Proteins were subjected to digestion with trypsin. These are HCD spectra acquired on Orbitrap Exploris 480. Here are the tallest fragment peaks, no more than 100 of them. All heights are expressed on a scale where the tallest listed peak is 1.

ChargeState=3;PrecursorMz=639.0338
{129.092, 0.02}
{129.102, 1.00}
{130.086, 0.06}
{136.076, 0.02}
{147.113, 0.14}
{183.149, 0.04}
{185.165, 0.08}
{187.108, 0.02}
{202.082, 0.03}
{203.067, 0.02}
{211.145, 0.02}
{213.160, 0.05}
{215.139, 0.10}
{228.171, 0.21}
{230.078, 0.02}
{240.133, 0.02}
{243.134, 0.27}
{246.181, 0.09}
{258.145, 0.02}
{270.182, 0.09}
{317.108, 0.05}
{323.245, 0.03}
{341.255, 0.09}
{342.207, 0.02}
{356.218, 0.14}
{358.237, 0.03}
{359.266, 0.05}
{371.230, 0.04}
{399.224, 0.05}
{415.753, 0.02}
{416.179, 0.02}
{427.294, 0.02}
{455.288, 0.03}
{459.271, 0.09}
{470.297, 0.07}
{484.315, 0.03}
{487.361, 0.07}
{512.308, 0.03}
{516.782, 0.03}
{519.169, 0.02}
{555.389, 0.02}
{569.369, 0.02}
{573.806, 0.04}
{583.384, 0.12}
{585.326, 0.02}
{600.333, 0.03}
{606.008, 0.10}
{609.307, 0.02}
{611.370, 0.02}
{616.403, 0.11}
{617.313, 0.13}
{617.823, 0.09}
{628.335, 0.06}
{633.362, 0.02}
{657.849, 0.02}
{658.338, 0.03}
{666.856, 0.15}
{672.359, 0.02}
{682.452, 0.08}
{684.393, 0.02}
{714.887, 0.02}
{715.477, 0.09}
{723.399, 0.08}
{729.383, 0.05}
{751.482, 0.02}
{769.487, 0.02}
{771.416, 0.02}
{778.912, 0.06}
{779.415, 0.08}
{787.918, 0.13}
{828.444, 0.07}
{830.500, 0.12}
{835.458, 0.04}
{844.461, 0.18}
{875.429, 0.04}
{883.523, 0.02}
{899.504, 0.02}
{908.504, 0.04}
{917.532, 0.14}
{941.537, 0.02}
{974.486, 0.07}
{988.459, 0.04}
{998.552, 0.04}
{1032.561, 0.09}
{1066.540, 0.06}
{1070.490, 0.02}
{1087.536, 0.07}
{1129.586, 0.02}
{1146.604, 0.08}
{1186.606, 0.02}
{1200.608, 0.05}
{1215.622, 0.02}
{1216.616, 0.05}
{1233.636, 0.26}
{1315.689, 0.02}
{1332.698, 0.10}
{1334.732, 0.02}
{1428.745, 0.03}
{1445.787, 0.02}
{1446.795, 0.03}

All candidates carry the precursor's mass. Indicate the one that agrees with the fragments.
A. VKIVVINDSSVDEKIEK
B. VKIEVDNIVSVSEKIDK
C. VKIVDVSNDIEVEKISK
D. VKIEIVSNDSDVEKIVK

It is D, VKIEIVSNDSDVEKIVK. Counting the matched b and y ions gives 6 for A, 11 for B, 7 for C and 35 for D.

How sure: 99%
Ion assignments: 129.102 = y1-H2O; 130.086 = y1-NH3; 147.113 = y1; 185.165 = int(IV-CO); 187.108 = int(VS); 202.082 = int(SN); 203.067 = int(DS); 211.145 = b2-NH3; 213.160 = int(IV); 215.139 = int(IE-CO); 228.171 = b2; 230.078 = int(ND); 240.133 = int(EK-H2O); 243.134 = int(IE); 246.181 = y2; 258.145 = int(EK); 317.108 = int(SND); 323.245 = b3-H2O; 341.255 = b3; 356.218 = int(IEI); 358.237 = y6++; 359.266 = y3; 371.230 = int(KIE); 415.753 = y7++; 416.179 = int(VSND); 455.288 = int(IEIV); 459.271 = y8++; 470.297 = b4; 484.315 = int(KIEI); 487.361 = y4; 516.782 = y9++; 555.389 = a5; 573.806 = y10++; 583.384 = b5; 606.008 = y16+++; 616.403 = y5; 617.313 = y11++; 633.362 = prec-NH3+++; 657.849 = y12-H2O++; 658.338 = y12-NH3++; 666.856 = y12++; 682.452 = b6; 714.887 = y13-NH3++; 715.477 = y6; 723.399 = y13++; 751.482 = b7-H2O; 769.487 = b7; 778.912 = b14++; 779.415 = b14++ isotope; 787.918 = y14++; 830.500 = y7; 835.458 = b15++; 844.461 = y15++; 883.523 = b8; 908.504 = y16++; 917.532 = y8; 998.552 = b9; 1032.561 = y9; 1129.586 = y10-NH3; 1146.604 = y10; 1200.608 = b11; 1215.622 = y11-H2O; 1216.616 = y11-NH3; 1233.636 = y11; 1315.689 = y12-NH3; 1332.698 = y12; 1445.787 = y13; 1446.795 = y13 isotope
Probably mixed in: VKFEDNAAVIVTPEGTPK (3+), giving 628.335 = y6; 729.383 = y7; 828.444 = y8; 875.429 = b8; 941.537 = y9